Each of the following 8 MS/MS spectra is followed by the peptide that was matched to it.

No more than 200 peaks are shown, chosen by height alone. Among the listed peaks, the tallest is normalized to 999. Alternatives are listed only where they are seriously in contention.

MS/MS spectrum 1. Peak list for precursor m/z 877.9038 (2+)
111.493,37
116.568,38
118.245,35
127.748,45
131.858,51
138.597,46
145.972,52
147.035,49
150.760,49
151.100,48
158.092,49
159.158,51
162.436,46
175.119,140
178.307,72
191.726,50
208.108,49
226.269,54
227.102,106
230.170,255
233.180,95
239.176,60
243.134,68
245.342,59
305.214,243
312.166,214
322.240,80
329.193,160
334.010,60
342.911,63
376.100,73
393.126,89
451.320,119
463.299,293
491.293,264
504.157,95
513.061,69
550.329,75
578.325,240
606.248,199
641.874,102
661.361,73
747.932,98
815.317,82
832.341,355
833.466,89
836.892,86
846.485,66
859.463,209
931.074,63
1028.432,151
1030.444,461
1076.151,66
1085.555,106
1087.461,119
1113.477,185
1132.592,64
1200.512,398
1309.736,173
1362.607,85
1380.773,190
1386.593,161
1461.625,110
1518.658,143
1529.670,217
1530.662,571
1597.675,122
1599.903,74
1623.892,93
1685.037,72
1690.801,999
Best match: [+304.2071]-WSM[+15.9949]PTPEC[+45.9877]QPGR
Chance of being right: 0.90
Peak assignments: y9 at 1030.44, y11-CH4SO at 1200.51, y7 at 832.34, a1 at 463.30, b1 at 491.29, tag ion at 305.21, b2 at 578.33, y3-NH3 at 312.17, b5-CH4SO at 859.46, y5 at 606.25, y10-CH4SO at 1113.48, y3 at 329.19, y1 at 175.12, b7-CH4SO at 1085.56, internal PEC[+45.9877]Q at 504.16, b9-CH4SO at 1362.61, y7-NH3 at 815.32, a2 at 550.33, internal PEC[+45.9877] at 376.10, b3-CH4SO at 661.36, y1-NH3 at 158.09

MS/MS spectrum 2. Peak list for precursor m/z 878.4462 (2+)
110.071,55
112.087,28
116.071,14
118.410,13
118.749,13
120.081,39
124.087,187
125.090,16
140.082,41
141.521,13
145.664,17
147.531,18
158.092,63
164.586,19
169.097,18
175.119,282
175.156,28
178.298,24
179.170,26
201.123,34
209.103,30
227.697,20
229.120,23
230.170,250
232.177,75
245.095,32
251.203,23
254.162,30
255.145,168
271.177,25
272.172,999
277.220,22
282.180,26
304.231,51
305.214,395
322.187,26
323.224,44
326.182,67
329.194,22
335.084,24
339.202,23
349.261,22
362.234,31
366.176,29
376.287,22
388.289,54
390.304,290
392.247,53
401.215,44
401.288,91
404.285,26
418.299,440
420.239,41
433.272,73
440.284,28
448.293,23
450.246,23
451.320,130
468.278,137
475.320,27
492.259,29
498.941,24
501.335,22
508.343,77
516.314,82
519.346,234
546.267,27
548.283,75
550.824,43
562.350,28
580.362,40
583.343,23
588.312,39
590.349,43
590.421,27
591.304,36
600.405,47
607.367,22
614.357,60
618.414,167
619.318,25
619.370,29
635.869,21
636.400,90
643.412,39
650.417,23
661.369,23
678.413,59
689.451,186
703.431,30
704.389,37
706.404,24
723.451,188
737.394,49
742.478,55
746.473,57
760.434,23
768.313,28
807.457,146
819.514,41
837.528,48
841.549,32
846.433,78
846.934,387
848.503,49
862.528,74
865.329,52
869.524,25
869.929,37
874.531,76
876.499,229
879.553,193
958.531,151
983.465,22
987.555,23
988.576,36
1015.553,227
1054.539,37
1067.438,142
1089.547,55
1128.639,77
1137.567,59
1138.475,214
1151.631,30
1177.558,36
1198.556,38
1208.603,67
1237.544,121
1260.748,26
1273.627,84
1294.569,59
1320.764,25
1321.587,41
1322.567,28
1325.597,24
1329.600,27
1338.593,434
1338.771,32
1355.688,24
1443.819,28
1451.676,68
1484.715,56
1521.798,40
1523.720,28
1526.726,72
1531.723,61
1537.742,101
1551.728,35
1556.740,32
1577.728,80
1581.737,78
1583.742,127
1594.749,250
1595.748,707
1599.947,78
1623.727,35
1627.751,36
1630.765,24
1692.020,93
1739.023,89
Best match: [+304.2071]-ITVAGQNC[+45.9877]AFEPR
Chance of being right: 0.90
Peak assignments: y2 at 272.17, b1 at 418.30, y12 at 1338.59, tag ion at 305.21, a1 at 390.30, y1 at 175.12, b2 at 519.35, y10 at 1138.48, b4 at 689.45, y2-NH3 at 255.15, b3 at 618.41, y9 at 1067.44, y11 at 1237.54, b6 at 874.53, y4 at 548.28, b9 at 1208.60, y1-NH3 at 158.09, b8 at 1137.57, b5 at 746.47, b11 at 1484.72, y7-NH3 at 865.33, b3-H2O at 600.41, y3 at 401.22, imm. F at 120.08, parent-NH3++ at 869.93, b7 at 988.58, y2-H2O at 254.16, y6 at 768.31, imm. R-NH3 at 112.09, a3 at 590.42, y5 at 619.32, b10 at 1355.69, internal NC[+45.9877]A at 335.08, b2-H2O at 501.34

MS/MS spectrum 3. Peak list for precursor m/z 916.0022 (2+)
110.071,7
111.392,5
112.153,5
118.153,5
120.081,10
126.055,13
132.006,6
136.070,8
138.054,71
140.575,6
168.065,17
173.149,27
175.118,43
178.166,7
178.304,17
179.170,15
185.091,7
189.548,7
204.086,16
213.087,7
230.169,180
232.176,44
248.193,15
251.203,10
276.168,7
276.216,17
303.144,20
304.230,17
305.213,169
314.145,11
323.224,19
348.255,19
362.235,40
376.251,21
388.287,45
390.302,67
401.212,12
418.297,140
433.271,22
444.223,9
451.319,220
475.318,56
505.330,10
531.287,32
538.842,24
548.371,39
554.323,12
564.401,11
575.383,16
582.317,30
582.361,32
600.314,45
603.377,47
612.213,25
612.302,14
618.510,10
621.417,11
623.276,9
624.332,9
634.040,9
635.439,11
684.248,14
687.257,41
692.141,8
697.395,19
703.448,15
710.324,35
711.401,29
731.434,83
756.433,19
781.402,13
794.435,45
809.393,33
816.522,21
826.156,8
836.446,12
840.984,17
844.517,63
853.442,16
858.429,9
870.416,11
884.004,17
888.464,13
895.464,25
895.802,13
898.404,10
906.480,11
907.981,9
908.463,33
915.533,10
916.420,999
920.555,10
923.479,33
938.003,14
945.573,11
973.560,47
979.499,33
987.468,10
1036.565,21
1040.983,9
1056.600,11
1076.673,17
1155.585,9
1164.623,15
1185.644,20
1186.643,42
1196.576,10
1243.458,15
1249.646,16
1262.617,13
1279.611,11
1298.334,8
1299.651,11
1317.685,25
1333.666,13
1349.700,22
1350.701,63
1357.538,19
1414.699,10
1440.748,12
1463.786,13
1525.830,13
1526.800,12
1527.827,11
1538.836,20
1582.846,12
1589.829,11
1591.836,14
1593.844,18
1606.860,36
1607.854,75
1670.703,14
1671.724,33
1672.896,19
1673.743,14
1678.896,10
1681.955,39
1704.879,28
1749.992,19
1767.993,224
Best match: [TMTpro]-IGQQIEM[Oxidation]EMK[TMTpro]
Chance of being right: 0.99
Peak assignments: y1 at 451.32, tag ion at 305.21, b1 at 418.30, b4 at 731.43, a1 at 390.30, b5 at 844.52, b2 at 475.32, b3 at 603.38, b6 at 973.56, y4-CH4SO at 794.44, y5-CH4SO at 923.48, y2 at 582.36, y3 at 711.40, y9-CH4SO at 1349.70, y6-CH4SO at 1036.57, a5 at 816.52, b8-CH4SO at 1185.64, parent-CH4SO++ at 884.00, a3 at 575.38, b8 at 1249.65, y7-CH4SO at 1164.62, b7-CH4SO at 1056.60, internal GQQ at 314.15, y4 at 858.43

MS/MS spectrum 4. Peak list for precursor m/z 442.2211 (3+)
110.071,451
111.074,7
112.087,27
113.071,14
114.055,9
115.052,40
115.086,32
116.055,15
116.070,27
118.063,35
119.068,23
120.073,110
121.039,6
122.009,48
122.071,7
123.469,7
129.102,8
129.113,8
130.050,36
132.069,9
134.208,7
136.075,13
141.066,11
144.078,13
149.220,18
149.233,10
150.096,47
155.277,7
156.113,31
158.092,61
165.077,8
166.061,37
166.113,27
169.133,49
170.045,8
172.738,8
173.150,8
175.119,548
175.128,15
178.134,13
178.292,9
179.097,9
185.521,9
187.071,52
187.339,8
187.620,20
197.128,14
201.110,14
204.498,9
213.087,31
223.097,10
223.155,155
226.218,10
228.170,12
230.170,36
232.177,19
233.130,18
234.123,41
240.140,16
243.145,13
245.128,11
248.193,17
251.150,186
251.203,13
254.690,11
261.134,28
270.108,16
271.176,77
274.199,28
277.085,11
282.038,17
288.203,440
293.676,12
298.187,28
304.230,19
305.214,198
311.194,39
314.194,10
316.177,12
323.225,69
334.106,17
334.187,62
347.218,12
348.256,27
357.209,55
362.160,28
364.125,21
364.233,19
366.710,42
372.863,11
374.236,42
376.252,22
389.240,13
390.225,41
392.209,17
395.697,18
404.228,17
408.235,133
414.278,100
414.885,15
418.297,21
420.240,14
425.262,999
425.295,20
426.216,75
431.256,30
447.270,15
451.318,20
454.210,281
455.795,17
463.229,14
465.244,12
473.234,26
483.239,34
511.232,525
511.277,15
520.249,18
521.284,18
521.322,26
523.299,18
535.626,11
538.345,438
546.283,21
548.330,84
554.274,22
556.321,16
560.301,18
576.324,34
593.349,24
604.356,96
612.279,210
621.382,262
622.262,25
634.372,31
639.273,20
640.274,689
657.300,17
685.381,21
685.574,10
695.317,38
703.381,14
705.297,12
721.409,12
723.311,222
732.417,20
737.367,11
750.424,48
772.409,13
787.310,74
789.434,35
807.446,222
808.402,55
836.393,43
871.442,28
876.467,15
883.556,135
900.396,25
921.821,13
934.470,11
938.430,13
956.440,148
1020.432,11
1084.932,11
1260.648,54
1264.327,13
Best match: [+304.2071]-C[+45.9877]GEM[+15.9949]LHIR
Chance of being right: 0.90
Peak assignments: y3 at 425.26, b3 at 640.27, y1 at 175.12, b2 at 511.23, imm. H at 110.07, y2 at 288.20, y4 at 538.35, b1 at 454.21, y5-CH4SO at 621.38, b4-CH4SO at 723.31, y7-CH4SO at 807.45, a3 at 612.28, tag ion at 305.21, internal LH at 251.15, internal LH-CO at 223.16, y3-NH3 at 408.24, y2-NH3 at 271.18, a1 at 426.22, b4 at 787.31, y1-NH3 at 158.09, internal GE at 187.07, y6-CH4SO at 750.42, b5-CH4SO at 836.39, a2 at 483.24, y7 at 871.44, imm. R-NH3 at 112.09, y4-NH3 at 521.32, b5 at 900.40, b3-H2O at 622.26, y5 at 685.38, internal LHI at 364.23, internal GEM[+15.9949] at 334.11, internal EM[+15.9949] at 277.09, imm. R at 129.11, imm. H isotope at 111.07

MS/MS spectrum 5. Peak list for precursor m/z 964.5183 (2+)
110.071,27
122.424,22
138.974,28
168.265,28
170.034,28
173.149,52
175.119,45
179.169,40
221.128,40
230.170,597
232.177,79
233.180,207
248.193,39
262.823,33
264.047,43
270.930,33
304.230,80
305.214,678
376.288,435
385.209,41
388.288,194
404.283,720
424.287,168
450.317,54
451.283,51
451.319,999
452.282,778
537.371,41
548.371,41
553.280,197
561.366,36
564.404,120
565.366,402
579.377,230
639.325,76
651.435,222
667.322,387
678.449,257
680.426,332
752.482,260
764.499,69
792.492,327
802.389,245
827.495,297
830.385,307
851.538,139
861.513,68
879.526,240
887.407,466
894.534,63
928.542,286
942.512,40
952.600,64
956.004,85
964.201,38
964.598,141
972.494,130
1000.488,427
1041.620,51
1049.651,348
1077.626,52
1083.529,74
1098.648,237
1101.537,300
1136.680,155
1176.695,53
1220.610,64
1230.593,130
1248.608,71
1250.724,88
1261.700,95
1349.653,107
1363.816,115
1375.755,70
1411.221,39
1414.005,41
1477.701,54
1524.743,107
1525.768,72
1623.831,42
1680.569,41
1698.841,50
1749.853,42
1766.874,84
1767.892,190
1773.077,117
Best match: [+304.2071]-VC[+45.9877]NYGLTFTQK[+304.2071]
Chance of being right: 0.90
Peak assignments: y1 at 451.32, b1 at 404.28, tag ion at 305.21, b5 at 887.41, a1 at 376.29, b6 at 1000.49, b3 at 667.32, y3 at 680.43, b4 at 830.39, b7 at 1101.54, y4 at 827.50, y5 at 928.54, a4 at 802.39, y7 at 1098.65, y2 at 579.38, b2 at 553.28, a6 at 972.49, b8-H2O at 1230.59, y10 at 1524.74, b9 at 1349.65, y8 at 1261.70, parent-NH3++ at 956.00, a3 at 639.33, b7-H2O at 1083.53, b8 at 1248.61, y9 at 1375.76, a8 at 1220.61, b10 at 1477.70, y6 at 1041.62, internal C[+45.9877]N at 264.05, y2-H2O at 561.37

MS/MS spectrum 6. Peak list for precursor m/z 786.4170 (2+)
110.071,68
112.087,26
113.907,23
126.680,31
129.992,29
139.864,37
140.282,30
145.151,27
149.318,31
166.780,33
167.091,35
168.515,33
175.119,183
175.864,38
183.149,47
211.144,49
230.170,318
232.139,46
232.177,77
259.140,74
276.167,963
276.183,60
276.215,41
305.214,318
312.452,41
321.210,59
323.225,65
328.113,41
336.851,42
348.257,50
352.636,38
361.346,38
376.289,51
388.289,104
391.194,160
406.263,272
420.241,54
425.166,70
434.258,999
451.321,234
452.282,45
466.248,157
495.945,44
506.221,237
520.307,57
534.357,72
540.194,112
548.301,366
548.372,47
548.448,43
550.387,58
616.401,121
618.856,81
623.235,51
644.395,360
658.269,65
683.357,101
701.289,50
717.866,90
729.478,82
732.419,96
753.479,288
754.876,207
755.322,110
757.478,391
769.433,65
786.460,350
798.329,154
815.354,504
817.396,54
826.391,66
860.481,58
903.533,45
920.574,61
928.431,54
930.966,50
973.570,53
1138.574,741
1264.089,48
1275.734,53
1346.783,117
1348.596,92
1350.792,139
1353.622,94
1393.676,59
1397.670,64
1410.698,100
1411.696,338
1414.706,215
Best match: [TMTpro]-EPLLPPDDDTR
Chance of being right: 0.99
Peak assignments: b1 at 434.26, y2 at 276.17, y10 at 1138.57, y7 at 815.35, b4 at 757.48, b3 at 644.40, tag ion at 305.21, a1 at 406.26, y4 at 506.22, y1 at 175.12, y3 at 391.19, y7-NH3 at 798.33, a3 at 616.40, internal PPDDD at 540.19, a4 at 729.48, y2-NH3 at 259.14, internal PPDD at 425.17, y8 at 928.43, internal PL at 211.14, internal PL-CO at 183.15, internal PDD at 328.11, imm. R-NH3 at 112.09

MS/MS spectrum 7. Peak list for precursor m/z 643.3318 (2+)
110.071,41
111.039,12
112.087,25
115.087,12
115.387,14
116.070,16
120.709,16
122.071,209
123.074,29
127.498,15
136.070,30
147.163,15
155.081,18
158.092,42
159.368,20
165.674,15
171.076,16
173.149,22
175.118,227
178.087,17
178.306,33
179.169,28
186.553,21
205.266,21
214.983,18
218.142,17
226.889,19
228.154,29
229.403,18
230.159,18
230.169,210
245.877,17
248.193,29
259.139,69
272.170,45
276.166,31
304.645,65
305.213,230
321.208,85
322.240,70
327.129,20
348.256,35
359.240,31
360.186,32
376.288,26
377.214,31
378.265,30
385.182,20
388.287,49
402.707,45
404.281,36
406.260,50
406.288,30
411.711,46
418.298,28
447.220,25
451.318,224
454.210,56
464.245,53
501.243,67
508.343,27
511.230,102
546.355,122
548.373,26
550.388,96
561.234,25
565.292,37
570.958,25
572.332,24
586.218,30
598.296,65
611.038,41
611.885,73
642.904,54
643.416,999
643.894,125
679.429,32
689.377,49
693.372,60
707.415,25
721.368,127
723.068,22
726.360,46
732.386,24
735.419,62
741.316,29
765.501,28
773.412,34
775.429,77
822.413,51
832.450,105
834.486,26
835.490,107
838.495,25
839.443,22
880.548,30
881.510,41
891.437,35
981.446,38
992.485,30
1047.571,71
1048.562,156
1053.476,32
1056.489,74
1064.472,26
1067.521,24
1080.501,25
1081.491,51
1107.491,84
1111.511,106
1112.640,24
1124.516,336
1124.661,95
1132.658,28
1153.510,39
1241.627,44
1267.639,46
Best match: [+304.2071]-C[+45.9877]GPITSTTR
Chance of being right: 0.90
Peak assignments: tag ion at 305.21, y1 at 175.12, b4 at 721.37, y8 at 832.45, b2 at 511.23, y7 at 775.43, y2-NH3 at 259.14, a4 at 693.37, b1 at 454.21, y4 at 464.25, b5 at 822.41, y1-NH3 at 158.09, y5 at 565.29, b6-H2O at 891.44, y3-NH3 at 360.19, y3 at 377.21, y2 at 276.17, b7-H2O at 992.49, imm. R-NH3 at 112.09, y4-NH3 at 447.22

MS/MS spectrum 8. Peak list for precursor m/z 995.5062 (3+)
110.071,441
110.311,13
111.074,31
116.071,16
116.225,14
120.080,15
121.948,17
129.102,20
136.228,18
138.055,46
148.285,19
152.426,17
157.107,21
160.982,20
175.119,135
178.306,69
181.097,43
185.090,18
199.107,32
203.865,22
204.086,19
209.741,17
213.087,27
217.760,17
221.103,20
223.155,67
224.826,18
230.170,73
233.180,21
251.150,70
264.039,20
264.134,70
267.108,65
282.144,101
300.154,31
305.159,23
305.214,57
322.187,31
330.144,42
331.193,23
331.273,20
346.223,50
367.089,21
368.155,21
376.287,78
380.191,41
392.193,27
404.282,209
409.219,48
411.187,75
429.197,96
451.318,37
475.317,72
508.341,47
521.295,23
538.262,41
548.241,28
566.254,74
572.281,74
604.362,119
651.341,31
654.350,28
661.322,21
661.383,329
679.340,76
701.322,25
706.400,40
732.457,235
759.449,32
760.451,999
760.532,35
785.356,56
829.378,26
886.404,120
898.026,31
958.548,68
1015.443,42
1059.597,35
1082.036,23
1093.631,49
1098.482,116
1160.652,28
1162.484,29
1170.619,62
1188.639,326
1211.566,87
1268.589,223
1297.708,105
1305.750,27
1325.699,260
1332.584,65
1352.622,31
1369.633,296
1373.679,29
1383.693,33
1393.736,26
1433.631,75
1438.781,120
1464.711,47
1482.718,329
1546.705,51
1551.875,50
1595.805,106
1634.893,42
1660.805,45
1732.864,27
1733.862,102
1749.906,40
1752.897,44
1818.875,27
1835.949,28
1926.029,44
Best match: [TMTpro]-VAEGVPTTEHLLTGLM[Oxidation]EGQEYSFR
Chance of being right: 0.99
Peak assignments: b5 at 760.45, imm. H at 110.07, b4 at 661.38, y13-CH4SO at 1482.72, b9 at 1188.64, y12-CH4SO at 1369.63, b10 at 1325.70, a5 at 732.46, y11-CH4SO at 1268.59, b1 at 404.28, y1 at 175.12, b11 at 1438.78, y7 at 886.40, b3 at 604.36, y9-CH4SO at 1098.48, y14-CH4SO at 1595.81, a10 at 1297.71, internal PTT-H2O at 282.14, internal PTTE at 429.20, y10-CH4SO at 1211.57, a1 at 376.29, internal PTTEHL at 679.34, y12 at 1433.63, y4 at 572.28, internal PTTEH at 566.25, b2 at 475.32, internal HL at 251.15, b7 at 958.55, internal HL-CO at 223.16, y11 at 1332.58, internal EH at 267.11, b9-H2O at 1170.62, tag ion at 305.21, y13 at 1546.71, b12 at 1551.88, y3 at 409.22, internal PT-H2O at 181.10, b13-H2O at 1634.89, y8 at 1015.44, internal EHL at 380.19, b8 at 1059.60, internal PT at 199.11, imm. H isotope at 111.07, y2 at 322.19, internal PTT at 300.15, y9 at 1162.48, a9 at 1160.65, b10-H2O++ at 654.35, y3-NH3 at 392.19, y15-CH4SO at 1732.86, y6 at 829.38, y5 at 701.32, y2-NH3 at 305.16, internal TEH at 368.16, y1-H2O at 157.11, imm. F at 120.08

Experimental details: organism=Mus musculus. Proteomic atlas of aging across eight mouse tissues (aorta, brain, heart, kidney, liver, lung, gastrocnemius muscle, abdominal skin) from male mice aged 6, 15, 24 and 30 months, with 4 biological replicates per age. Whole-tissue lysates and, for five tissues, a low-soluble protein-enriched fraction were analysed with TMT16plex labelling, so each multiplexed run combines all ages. Proteins were subjected to digestion with trypsin. The measurements were made on Orbitrap Fusion Lumos.